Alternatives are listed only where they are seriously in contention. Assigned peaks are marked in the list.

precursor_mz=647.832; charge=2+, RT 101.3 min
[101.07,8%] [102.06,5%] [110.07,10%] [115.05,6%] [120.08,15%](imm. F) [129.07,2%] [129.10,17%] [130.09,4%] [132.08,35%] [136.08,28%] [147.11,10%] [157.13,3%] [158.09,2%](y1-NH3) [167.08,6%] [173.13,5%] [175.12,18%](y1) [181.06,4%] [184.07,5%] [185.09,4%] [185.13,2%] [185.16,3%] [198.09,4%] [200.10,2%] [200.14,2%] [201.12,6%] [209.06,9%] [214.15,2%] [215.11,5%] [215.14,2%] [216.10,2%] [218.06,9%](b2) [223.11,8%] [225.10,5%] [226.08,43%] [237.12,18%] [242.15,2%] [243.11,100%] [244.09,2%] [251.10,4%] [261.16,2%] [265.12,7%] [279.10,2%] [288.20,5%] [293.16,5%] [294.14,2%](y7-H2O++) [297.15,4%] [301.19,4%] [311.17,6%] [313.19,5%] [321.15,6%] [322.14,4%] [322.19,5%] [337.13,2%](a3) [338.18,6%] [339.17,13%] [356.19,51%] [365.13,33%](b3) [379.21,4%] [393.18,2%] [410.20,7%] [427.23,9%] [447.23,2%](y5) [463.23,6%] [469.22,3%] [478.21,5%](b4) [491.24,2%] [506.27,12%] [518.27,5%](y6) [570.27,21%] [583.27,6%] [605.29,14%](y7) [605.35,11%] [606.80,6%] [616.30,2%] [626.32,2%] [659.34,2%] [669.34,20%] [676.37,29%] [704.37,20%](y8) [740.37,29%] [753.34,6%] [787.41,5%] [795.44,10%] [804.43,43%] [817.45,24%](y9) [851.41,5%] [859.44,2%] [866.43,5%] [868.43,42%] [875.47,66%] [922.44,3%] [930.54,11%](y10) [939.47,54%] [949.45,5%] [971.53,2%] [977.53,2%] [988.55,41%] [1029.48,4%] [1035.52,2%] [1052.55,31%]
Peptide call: C[Carbamidomethyl]GFIIVSASGGAR, highly likely
Modified residues: carbamidomethylation on C1
Elemental formula: C55H91N17O17S
Calculated mass: 1293.6500 Da
Intensity explained: 14%
Bond coverage: 8 of 12
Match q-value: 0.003
Observed mass: 1293.649 Da

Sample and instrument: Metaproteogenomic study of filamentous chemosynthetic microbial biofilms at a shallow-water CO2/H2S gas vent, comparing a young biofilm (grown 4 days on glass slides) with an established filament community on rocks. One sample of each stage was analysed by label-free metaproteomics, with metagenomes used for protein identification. The peptides come from proteins digested with trypsin.